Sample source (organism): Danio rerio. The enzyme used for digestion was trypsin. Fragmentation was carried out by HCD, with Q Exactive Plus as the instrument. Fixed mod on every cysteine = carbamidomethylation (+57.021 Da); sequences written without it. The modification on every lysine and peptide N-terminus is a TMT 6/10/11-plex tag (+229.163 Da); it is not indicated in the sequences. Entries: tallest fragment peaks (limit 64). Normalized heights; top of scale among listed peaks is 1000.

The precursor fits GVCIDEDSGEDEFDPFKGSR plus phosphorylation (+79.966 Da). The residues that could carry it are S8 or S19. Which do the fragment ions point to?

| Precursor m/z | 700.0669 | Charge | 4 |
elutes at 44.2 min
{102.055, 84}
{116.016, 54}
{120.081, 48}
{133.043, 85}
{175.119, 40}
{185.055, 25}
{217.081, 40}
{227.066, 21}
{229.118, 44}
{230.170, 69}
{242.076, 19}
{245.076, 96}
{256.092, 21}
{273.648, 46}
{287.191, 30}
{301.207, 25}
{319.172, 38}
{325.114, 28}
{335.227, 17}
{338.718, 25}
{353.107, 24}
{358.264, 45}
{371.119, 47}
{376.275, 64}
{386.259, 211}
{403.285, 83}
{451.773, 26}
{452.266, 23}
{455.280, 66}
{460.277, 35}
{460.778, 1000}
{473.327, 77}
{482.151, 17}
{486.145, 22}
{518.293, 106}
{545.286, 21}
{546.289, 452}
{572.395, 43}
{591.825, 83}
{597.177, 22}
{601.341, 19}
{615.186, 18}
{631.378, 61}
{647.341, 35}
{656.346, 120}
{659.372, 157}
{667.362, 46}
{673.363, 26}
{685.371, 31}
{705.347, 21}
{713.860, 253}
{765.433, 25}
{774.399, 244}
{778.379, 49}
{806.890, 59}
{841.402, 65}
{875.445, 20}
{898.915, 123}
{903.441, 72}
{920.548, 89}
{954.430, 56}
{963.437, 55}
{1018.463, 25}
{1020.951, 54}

Result: site S8, GVCIDEDS(ph)GEDEFDPFKGSR. When tested against y(6)++ at 460.778, y(9)++ at 656.346 and y(10)++ at 713.860, the placement at S8 holds and the placement at S19 does not.

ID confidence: very high
Ion assignments: 460.778 is y(6)++, 546.289 is b(3)+, 713.860 is y(10)++, 774.399 is b(5)+, 386.259 is b(2)+, 659.372 is b(4)+, 898.915 is y(14)-H3PO4++, 656.346 is y(9)++, 518.293 is y(7)++, 245.076 is DE internal, 920.548 is y(6)+, 133.043 is imm. C(cam), 102.055 is imm. E, 591.825 is y(8)++, 903.441 is b(6)+, 230.170 is intact tag, 841.402 is y(13)-H3PO4++, 631.378 is a(4)+, 806.890 is y(12)++, 963.437 is y(15)-H3PO4++, 1020.951 is y(16)-H3PO4++, 778.379 is y(11)++, 120.081 is imm. F, 358.264 is a(2)+, 229.118 is ID internal, 217.081 is DE-CO internal, 175.119 is y(1)+, 319.172 is y(3)+, 647.341 is y(9)-H2O++, 287.191 is b(1)+, 451.773 is y(6)-H2O++, 338.718 is y(4)++, 1018.463 is b(7)+, 452.266 is y(6)-NH3++, 705.347 is y(10)-NH3++, 227.066 is DE-H2O internal, 875.445 is a(6)+